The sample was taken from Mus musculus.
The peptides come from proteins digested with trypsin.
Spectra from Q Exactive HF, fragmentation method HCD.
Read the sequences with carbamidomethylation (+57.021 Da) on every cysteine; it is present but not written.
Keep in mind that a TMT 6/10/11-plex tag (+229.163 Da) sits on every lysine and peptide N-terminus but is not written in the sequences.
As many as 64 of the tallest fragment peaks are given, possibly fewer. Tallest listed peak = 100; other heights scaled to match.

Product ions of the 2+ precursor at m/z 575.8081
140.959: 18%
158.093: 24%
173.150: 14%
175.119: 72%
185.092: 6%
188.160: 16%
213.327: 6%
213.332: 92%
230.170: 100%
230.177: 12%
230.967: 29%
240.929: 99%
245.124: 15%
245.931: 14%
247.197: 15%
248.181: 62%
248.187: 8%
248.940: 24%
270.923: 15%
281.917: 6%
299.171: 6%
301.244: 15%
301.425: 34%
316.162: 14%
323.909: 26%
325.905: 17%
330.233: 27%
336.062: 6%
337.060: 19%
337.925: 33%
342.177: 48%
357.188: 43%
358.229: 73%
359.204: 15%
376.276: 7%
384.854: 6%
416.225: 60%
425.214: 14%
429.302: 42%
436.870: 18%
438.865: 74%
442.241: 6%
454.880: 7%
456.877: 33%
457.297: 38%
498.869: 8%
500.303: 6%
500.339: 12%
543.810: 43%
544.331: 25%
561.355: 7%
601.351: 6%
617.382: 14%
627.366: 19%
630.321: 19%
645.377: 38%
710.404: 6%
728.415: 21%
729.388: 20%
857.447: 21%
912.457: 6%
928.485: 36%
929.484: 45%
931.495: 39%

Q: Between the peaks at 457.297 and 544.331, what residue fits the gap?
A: Gap: 87.034 | Match: serine (S) | Residue mass: 87.032

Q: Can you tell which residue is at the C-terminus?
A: Arginine (R).

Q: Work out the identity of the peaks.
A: y1 +R 175.119, y3 +PS 359.204, b1 +Q 358.229, b2 +V 457.297, b3 +S 544.331, b4 +T 645.377, y1-NH3 158.093, y2-NH3 245.124, y3-NH3 342.177, y4-CH4SO 442.241, y6-CH4SO 630.321, y7-CH4SO 729.388, b4-H2O 627.366, b5-CH4SO 728.415, a1 330.233, a2 429.302, a4 617.382, parent-CH4SO^2 543.810, intact tag 230.170

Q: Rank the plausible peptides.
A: QVSTM(+15.99)PSR - almost certain

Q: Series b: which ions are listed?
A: b1, b2, b3 and b4.

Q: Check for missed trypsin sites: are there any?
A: Zero missed sites.

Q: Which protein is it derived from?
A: Frmpd3 (Frmpd3, A0A3G0YW97), residues 1191 to 1198.

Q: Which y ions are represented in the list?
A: y1 and y3.